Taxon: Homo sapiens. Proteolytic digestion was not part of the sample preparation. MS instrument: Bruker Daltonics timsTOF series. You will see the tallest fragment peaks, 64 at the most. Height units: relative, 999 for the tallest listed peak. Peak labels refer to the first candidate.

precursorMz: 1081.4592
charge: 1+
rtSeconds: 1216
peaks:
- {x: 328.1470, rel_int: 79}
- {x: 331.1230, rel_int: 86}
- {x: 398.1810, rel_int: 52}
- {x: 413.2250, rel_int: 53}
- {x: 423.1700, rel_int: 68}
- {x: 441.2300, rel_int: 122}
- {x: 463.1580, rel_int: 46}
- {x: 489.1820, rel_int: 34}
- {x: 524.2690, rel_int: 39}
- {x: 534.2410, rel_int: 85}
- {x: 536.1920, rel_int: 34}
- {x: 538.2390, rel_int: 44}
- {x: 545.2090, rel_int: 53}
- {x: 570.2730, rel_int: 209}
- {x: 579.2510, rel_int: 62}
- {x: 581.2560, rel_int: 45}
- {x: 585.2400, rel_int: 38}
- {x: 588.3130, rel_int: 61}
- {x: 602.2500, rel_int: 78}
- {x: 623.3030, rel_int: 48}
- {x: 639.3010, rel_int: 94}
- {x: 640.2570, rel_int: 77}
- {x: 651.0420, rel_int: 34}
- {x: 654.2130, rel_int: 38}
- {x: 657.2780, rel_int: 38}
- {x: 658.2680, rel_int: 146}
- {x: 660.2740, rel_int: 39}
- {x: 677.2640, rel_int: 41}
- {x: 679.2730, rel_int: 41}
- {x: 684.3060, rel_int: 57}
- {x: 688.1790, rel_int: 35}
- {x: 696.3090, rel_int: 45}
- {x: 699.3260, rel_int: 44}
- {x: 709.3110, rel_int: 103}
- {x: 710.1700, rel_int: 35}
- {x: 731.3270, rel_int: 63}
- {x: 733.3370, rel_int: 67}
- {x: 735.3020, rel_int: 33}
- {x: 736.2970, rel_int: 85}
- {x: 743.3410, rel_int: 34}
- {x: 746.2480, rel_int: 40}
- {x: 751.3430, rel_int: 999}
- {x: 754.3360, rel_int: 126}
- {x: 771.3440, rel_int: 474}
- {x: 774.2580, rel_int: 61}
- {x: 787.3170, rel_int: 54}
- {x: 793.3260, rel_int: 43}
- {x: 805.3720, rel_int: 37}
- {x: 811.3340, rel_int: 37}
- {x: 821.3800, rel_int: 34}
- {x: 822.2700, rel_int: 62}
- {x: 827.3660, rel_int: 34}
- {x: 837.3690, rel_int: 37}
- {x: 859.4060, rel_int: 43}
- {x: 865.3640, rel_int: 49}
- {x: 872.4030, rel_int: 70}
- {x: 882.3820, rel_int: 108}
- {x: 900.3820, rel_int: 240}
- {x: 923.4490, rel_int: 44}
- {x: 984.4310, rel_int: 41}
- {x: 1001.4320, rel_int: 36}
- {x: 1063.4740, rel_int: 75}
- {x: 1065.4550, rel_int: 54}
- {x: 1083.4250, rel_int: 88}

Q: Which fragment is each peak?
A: y6 = 751.3430 | b3 = 331.1230 | b6 = 658.2680 | b7 = 771.3440 | b8 = 900.3820 | y6-H2O = 733.3370 | b6-H2O = 640.2570 | b8-H2O = 882.3820 | a7 = 743.3410 | a8 = 872.4030 | PET internal = 328.1470 | PETL internal = 441.2300 | PETLE internal = 570.2730

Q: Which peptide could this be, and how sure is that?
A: NSEPETLEY, probability 0.99

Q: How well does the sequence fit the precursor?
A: Against the calculated m/z of 1081.4684, the error is -8.5 ppm.

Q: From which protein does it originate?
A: Diacylglycerol kinase delta (DGKD, Q16760), residues 749 to 757.